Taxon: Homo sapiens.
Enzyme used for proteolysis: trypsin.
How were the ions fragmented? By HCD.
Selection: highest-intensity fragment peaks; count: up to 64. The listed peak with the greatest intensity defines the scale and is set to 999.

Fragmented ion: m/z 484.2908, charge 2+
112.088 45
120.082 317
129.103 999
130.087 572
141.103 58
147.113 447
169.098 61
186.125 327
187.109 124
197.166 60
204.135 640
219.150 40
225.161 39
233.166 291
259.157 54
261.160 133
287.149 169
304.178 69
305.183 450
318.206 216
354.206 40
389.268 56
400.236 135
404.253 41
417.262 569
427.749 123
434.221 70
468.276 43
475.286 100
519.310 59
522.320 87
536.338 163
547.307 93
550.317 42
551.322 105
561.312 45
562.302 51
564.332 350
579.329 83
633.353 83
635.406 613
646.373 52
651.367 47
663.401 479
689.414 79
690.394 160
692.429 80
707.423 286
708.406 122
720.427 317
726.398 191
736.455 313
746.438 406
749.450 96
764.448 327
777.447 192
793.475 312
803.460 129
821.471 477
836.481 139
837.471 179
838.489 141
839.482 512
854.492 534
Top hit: IFRFVTGK
Confidence: 99%
Calculated mass: 966.5651 Da | Precursor error: +2.0 ppm | Bonds covered: 7 of 7 | Neutral mass: 966.567 Da | Residues whose order the peaks leave open: none
Interpreted peaks: {"immonium R-17": 112.09, "immonium F": 120.08, "y1-18": 129.10, "y1-17": 130.09, "y1": 147.11, "y2-18": 186.13, "y2-17": 187.11, "y2": 204.14, "a2": 233.17, "b2": 261.16, "int(FR)": 304.18, "y3": 305.18, "a3": 389.27, "b3-17": 400.24, "y4": 404.25, "b3": 417.26, "y7(2+)": 427.75, "precursor-18(2+)": 475.29, "a4": 536.34, "b4-17": 547.31, "int(FRFV)": 550.32, "y5": 551.32, "b4": 564.33, "a5": 635.41, "b5-17": 646.37, "b5": 663.40, "y6-18": 689.41, "y6-17": 690.39, "y6": 707.42, "a6": 736.46, "b6-18": 746.44, "b6": 764.45, "a7": 793.48, "b7-18": 803.46, "b7": 821.47, "y7-18": 836.48, "y7-17": 837.47, "y7": 854.49}